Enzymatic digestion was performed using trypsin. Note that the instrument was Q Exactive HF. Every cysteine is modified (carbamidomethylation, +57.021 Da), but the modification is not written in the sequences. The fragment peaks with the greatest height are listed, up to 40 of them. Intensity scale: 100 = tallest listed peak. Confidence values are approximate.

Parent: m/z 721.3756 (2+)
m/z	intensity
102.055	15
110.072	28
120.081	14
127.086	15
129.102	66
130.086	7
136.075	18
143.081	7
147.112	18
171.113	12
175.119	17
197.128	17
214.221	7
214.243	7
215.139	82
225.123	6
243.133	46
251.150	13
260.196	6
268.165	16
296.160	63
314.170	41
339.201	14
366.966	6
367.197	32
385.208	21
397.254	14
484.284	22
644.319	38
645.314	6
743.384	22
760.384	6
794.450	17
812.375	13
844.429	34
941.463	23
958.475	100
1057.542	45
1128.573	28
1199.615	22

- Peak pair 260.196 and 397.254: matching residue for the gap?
  Taking the difference yields 137.058, in agreement with histidine (H), residue mass 137.059.

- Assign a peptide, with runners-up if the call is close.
  ELAAVNTVCSHIK
Confidence: 99%
Lower-ranked matches: nothing close

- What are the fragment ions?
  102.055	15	a1
110.072	28	immonium H
120.081	14	unassigned
127.086	15	unassigned
129.102	66	y1-H2O
130.086	7	y1-NH3
136.075	18	unassigned
143.081	7	int AA
147.112	18	y1
171.113	12	int AV
175.119	17	unassigned
197.128	17	unassigned
214.221	7	unassigned
214.243	7	unassigned
215.139	82	a2
225.123	6	b2-H2O
243.133	46	b2
251.150	13	int HI
260.196	6	y2
268.165	16	unassigned
296.160	63	b3-H2O
314.170	41	b3
339.201	14	unassigned
366.966	6	unassigned
367.197	32	b4-H2O
385.208	21	b4
397.254	14	y3
484.284	22	unassigned
644.319	38	y5
645.314	6	unassigned
743.384	22	y6
760.384	6	unassigned
794.450	17	unassigned
812.375	13	unassigned
844.429	34	y7
941.463	23	unassigned
958.475	100	unassigned
1057.542	45	y9
1128.573	28	y10
1199.615	22	y11

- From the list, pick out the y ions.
  y1, y2, y3, y5, y6, y7, y9, y10 and y11.

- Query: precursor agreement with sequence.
  The calculated m/z is 721.3770, so the error is -2.0 ppm.